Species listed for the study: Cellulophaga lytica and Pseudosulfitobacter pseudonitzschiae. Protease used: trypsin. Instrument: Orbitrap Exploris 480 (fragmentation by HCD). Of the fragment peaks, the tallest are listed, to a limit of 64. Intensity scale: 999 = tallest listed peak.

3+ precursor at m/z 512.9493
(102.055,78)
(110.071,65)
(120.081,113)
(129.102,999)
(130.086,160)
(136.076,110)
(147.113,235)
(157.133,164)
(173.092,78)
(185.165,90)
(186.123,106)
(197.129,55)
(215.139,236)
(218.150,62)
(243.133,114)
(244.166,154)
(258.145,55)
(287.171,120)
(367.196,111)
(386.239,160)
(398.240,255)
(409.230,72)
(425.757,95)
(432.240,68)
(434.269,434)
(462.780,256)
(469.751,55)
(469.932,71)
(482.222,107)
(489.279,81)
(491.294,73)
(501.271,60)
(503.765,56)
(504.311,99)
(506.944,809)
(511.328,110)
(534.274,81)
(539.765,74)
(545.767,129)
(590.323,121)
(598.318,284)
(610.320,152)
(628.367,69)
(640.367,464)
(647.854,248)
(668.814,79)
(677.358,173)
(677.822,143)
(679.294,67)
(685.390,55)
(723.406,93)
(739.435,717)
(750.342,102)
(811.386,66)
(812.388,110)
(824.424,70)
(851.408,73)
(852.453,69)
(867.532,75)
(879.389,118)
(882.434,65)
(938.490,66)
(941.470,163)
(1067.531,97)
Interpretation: ELVKESQIKDGYK
Estimated confidence: secure
Modified residues: none
Matched intensity: 42%
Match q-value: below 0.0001
Protein match: Uncharacterized protein (Celly_2654, F0R9X6)
Protein positions: 277-289
Species: Cellulophaga lytica
Measured neutral mass: 1535.826 Da
Residues the ladder does not order: S6-Q7, G11-Y12
Fragment matches: 102.055: a1 | 129.102: y1-18 | 130.086: y1-17 | 136.076: imm. Y | 147.113: y1 | 215.139: a2 | 243.133: b2 | 367.196: y3 | 432.240: y11^3+ | 469.751: y8^2+ | 469.932: y12^3+ | 482.222: y4 | 506.944: precursor-18^3+ | 534.274: y9^2+ | 598.318: y10^2+ | 610.320: y5 | 647.854: y11^2+ | 723.406: y6 | 938.490: y8 | 1067.531: y9
Probable second peptide in the scan: TGKVELPGPK, charge 2, m/z 513.30; its peaks: 244.166: y2 | 287.171: b3 | 386.239: b4 | 398.240: y4 | 628.367: b6 | 640.367: y6 | 739.435: y7 | 867.532: y8